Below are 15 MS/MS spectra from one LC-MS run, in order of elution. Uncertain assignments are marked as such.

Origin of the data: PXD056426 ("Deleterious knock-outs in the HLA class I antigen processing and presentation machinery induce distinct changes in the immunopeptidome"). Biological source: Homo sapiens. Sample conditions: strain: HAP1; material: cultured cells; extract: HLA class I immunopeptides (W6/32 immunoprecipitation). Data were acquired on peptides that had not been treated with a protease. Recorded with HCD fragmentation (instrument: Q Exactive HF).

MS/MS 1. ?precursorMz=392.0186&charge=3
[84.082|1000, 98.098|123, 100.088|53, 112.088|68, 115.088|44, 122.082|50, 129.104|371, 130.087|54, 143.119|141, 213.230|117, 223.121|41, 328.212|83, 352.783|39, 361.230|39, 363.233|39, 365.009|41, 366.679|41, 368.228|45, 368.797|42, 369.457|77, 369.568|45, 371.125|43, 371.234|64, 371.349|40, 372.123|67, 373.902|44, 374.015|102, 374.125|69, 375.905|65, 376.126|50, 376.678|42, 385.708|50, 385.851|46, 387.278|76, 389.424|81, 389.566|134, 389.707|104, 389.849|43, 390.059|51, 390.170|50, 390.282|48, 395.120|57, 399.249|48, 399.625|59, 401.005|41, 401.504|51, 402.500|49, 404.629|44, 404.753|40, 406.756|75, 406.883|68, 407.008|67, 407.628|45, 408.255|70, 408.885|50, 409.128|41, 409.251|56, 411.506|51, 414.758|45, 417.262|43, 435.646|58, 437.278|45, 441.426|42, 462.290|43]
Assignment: none found

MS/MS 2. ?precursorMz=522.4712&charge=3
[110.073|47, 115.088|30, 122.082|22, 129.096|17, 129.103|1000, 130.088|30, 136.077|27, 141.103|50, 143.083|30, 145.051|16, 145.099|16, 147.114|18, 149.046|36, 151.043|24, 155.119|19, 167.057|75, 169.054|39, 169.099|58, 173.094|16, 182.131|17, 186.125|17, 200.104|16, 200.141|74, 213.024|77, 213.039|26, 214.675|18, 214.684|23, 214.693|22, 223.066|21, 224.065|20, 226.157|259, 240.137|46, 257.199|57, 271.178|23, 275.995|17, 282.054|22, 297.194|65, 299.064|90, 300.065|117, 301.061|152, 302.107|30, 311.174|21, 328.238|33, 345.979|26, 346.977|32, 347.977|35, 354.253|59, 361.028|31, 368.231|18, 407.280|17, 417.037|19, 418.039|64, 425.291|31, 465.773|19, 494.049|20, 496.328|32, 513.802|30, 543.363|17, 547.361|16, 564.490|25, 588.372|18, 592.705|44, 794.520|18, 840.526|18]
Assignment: unassigned

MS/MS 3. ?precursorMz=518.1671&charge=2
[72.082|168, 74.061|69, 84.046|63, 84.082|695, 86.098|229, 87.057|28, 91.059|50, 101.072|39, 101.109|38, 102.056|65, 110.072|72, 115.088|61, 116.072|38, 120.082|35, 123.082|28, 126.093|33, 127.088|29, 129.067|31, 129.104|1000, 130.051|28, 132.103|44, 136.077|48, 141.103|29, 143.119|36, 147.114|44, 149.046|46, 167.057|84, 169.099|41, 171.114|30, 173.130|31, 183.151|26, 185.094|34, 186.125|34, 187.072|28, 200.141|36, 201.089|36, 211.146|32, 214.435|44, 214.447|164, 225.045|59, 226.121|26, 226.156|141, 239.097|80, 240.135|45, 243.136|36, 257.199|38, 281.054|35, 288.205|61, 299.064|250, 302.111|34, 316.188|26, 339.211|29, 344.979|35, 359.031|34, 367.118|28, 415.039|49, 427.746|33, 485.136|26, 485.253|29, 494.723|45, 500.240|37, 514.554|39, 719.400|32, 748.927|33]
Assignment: unidentified

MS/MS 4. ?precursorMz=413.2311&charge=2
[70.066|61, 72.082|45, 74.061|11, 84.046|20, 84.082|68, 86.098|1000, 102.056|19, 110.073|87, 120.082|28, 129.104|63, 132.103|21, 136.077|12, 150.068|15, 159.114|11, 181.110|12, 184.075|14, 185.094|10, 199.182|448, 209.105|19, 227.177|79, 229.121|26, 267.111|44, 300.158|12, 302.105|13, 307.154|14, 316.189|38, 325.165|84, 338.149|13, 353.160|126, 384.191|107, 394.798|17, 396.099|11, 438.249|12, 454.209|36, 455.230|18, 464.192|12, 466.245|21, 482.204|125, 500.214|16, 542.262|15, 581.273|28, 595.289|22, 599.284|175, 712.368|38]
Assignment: LLGSAHEV [very likely]
Modifications: none; Precursor error: +10.2 ppm; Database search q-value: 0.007; Organism: Homo sapiens
Interpreted peaks:
immonium V	72.08
immonium E-H2O	84.05
immonium L/I	86.10
immonium E	102.06
immonium H	110.07
int AH-CO	181.11
a2+	199.18
int AH	209.11
b2+	227.18
y2-H2O+	229.12
int HE	267.11
int AHE	338.15
int GSAH	353.16
y3+	384.19
y4+	455.23
y5+	542.26
y6-H2O+	581.27
y6+	599.28
y7+	712.37

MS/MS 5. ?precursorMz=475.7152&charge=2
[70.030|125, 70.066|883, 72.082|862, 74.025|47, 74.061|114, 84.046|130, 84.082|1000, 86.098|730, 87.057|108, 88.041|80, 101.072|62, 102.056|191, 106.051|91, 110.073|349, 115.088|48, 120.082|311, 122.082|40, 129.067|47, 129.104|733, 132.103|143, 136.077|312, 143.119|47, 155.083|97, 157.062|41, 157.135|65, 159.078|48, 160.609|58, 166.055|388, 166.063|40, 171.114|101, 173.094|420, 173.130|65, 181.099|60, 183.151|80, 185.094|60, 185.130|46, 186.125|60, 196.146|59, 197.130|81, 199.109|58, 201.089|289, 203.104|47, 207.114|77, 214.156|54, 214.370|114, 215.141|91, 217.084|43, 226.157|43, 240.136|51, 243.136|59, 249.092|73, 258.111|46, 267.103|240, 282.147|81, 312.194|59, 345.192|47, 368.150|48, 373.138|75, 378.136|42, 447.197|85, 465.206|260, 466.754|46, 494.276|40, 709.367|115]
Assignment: AEGDLPTTM(+15.99) [near certain]
Modifications: oxidation on M9; Precursor error: +10.1 ppm; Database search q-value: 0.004; Organism: Homo sapiens
Interpreted peaks:
immonium P	70.07
immonium T	74.06
immonium E-H2O	84.05
immonium L/I	86.10
immonium D	88.04
immonium E	102.06
y1+	166.06
a2+	173.09
b2+	201.09
y2-CH4SO+	203.10
y2-H2O+	249.09
b3+	258.11
y2+	267.10
int LPT	312.19
y3+	368.15
b4+	373.14
y4-H2O+	447.20
y4+	465.21

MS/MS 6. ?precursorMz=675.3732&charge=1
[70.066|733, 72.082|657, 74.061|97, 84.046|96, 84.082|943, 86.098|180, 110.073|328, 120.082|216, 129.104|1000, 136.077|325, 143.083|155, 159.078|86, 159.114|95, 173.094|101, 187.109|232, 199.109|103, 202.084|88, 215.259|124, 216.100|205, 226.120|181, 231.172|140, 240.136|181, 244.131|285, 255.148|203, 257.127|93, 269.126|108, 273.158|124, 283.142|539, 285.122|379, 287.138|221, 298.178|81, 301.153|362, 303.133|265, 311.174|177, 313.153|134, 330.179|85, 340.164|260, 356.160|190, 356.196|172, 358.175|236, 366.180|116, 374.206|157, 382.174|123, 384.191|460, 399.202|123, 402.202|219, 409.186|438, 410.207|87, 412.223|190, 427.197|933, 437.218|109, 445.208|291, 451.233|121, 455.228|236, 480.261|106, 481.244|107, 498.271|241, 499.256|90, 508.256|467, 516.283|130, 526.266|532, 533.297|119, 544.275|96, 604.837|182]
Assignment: AATGGSVL [very likely]
Modifications: none; Precursor error: +8.9 ppm; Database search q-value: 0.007; Organism: Homo sapiens
Interpreted peaks:
immonium V	72.08
immonium T	74.06
immonium L/I	86.10
b2+	143.08
int GGS	202.08
int TGG	216.10
y2+	231.17
b3+	244.13
a4+	273.16
b4-H2O+	283.14
int ATGG	287.14
b4+	301.15
int TGGS	303.13
a5+	330.18
b5-H2O+	340.16
b5+	358.18
b6-H2O+	427.20
b6+	445.21
a7+	516.28
b7-H2O+	526.27
y6+	533.30
b7+	544.28

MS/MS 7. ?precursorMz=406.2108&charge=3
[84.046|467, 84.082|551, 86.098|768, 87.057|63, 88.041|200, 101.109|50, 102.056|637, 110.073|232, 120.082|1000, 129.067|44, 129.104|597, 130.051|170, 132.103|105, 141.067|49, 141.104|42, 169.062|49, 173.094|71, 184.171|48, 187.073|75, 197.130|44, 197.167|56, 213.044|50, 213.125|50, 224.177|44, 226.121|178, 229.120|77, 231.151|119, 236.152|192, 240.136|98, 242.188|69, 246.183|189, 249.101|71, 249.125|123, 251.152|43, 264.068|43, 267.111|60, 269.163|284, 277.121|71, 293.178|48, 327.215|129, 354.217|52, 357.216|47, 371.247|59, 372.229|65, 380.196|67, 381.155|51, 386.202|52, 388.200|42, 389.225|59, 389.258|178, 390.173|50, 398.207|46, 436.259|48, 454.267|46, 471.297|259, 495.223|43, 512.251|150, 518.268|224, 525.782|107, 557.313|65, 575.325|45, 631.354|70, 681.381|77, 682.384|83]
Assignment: unassigned

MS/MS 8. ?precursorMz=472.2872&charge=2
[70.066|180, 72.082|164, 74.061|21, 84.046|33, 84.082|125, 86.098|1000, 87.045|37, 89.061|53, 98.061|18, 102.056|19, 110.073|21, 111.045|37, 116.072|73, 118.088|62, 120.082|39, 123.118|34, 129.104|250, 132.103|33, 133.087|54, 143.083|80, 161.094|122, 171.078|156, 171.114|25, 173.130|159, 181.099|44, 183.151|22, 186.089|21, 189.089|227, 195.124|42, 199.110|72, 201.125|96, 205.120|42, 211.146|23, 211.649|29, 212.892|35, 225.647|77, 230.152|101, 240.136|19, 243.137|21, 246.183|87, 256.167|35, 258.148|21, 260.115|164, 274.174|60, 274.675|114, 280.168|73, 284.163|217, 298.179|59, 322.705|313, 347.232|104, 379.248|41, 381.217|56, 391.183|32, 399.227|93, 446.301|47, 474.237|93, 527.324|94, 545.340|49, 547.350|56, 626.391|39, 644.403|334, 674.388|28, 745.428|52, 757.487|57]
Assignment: not identified

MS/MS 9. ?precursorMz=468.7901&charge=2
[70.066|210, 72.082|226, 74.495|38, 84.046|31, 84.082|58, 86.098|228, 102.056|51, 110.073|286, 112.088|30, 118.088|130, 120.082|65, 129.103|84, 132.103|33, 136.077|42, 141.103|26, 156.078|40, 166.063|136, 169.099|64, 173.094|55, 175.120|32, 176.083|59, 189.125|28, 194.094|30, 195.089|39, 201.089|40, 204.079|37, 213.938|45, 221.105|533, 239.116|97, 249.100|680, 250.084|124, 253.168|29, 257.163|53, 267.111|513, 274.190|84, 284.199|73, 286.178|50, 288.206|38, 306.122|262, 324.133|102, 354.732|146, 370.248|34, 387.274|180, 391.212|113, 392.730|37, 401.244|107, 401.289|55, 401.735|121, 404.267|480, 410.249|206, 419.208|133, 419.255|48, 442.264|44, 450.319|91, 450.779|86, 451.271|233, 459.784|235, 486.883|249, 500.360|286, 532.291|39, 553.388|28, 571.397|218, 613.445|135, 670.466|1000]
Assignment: EHGLIIRV [near certain]
Modifications: none; Precursor error: +11.1 ppm; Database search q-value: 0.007; Organism: Homo sapiens
Interpreted peaks:
immonium V	72.08
immonium E-H2O	84.05
immonium L/I	86.10
a1+	102.06
immonium H	110.07
immonium R-NH3	112.09
y1+	118.09
int HG	195.09
a2+	239.12
b2-H2O+	249.10
y2-NH3+	257.16
b2+	267.11
y2+	274.19
int GLI	284.20
b3-H2O+	306.12
b3+	324.13
y3-NH3+	370.25
y3+	387.27
b7-H2O++	401.24
b7-NH3++	401.74
y7++	404.27
b7++	410.25
b4-H2O+	419.21
p-H2O++	459.78
y4+	500.36
b5-H2O+	532.29
y5+	613.45
y6+	670.47

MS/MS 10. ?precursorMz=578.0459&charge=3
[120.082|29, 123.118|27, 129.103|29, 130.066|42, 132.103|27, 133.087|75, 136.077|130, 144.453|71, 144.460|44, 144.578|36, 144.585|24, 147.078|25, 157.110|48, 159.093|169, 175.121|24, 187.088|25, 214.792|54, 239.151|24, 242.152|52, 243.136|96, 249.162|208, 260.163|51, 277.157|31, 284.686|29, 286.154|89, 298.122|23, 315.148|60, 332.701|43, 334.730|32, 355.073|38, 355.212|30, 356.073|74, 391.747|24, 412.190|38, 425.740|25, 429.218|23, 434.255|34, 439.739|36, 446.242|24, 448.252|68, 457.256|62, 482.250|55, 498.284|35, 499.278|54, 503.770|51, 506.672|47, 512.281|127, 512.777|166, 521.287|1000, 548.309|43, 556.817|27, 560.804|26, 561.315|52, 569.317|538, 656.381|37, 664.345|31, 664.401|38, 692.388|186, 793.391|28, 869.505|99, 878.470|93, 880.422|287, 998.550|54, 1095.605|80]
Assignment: none found
Part of the spectrum fits: REGRPIWQL, 2+, precursor 577.83. Ions: y1+ 132.10, y2+ 260.16, b2+ 286.15, y3+ 446.24, b4+ 499.28, y5+ 656.38, y7+ 869.51, y8+ 998.55

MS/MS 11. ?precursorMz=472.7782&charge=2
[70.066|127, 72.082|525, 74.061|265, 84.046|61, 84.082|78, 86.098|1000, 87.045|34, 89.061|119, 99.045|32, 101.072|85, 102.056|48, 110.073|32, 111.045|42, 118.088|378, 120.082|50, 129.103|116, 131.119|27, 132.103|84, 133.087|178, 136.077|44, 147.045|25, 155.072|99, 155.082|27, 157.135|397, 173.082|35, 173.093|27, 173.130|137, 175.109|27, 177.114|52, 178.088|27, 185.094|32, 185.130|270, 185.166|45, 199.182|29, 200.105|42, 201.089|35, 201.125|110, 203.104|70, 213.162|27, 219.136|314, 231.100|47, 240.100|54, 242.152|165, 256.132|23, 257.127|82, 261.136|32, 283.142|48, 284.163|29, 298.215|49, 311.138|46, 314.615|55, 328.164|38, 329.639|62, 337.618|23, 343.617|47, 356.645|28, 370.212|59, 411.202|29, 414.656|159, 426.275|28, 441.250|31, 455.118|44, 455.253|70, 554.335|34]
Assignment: ALIQQATTV [very likely]
Modifications: none; Precursor error: +8.5 ppm; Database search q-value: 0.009; Organism: Homo sapiens
Interpreted peaks:
immonium V	72.08
immonium T	74.06
immonium Q-NH3	84.05
immonium L/I	86.10
immonium Q	101.07
y1+	118.09
int AT-H2O	155.08
a2+	157.14
int AT	173.09
int TT-CO	175.11
int TT-H2O	185.09
b2+	185.13
int QA	200.11
y2-H2O+	201.13
int TT	203.10
y2+	219.14
int IQ	242.15
int QQ	257.13
b3+	298.22
int QQA	328.16
int IQQ	370.21
b4+	426.28
int IQQA	441.25
b5+	554.34

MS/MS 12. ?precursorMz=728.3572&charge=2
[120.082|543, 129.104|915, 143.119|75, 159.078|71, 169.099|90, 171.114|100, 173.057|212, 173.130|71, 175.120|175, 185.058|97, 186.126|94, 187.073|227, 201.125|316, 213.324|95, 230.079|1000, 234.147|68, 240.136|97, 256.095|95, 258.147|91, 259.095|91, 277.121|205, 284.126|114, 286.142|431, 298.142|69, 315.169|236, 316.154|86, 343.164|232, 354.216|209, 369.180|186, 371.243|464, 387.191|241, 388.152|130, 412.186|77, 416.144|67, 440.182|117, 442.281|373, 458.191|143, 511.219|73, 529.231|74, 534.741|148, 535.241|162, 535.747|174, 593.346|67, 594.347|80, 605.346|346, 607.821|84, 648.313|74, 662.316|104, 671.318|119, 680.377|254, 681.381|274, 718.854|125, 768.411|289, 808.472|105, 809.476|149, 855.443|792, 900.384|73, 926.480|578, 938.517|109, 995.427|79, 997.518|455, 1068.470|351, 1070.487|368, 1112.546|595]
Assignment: unassigned

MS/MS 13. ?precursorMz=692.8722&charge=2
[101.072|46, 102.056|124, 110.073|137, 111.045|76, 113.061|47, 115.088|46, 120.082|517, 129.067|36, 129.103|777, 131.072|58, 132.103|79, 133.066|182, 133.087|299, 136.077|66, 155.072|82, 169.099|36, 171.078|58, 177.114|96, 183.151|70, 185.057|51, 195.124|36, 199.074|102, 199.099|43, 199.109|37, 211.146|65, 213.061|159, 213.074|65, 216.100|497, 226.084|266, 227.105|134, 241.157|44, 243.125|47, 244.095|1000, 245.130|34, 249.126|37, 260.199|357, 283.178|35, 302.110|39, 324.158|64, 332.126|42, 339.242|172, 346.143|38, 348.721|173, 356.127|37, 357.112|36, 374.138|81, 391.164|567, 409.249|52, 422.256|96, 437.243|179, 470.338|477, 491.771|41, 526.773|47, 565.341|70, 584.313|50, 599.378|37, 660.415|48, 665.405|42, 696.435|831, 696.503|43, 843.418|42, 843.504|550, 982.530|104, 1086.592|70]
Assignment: unknown

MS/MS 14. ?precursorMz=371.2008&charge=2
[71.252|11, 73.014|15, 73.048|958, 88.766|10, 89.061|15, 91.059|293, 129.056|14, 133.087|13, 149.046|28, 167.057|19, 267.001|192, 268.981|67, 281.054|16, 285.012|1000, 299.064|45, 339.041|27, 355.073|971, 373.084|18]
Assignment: unidentified

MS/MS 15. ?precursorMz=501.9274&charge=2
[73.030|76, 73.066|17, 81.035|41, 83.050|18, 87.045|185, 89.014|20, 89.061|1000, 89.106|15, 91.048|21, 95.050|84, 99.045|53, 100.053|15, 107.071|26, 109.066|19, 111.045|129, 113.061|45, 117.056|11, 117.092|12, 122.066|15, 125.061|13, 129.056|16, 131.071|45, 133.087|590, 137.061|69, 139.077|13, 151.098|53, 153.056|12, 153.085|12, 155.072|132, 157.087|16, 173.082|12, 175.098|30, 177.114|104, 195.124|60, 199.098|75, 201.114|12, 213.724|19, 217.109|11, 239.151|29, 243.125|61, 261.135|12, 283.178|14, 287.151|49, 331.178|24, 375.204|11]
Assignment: no reliable match